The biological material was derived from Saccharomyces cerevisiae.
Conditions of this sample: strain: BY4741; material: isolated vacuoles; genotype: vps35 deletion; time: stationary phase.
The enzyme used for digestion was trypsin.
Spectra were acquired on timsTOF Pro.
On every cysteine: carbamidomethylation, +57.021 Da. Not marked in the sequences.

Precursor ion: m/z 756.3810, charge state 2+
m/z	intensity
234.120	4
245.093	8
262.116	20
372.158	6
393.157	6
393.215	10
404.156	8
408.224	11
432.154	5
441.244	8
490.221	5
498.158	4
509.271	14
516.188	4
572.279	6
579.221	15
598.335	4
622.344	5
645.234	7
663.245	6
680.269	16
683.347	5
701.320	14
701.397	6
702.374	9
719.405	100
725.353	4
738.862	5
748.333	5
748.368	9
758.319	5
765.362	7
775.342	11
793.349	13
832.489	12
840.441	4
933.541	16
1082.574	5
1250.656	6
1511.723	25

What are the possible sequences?
FNMGETIPLTFNK
How sure: 99%

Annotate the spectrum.
719.405,y6
262.116,b2
680.269,b6
933.541,y8
579.221,b5
509.271,y4
793.349,b7
832.489,y7
408.224,y3
775.342,b7-H2O
702.374,y6-NH3
245.093,b2-NH3
765.362,a7
1250.656,y11
393.157,b3
663.245,b6-NH3
701.397,y6-H2O
432.154,internal NMGE
234.120,a2

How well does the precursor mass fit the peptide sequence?
Calc. m/z 756.3818, error -1.0 ppm.

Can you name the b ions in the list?
b2, b3, b5, b6 and b7.

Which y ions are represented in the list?
y3, y4, y6, y7, y8 and y11.

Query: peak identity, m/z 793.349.
For m/z 793.349, the assignment is b7: the first 7 residues (FNMGETI), charge 1+.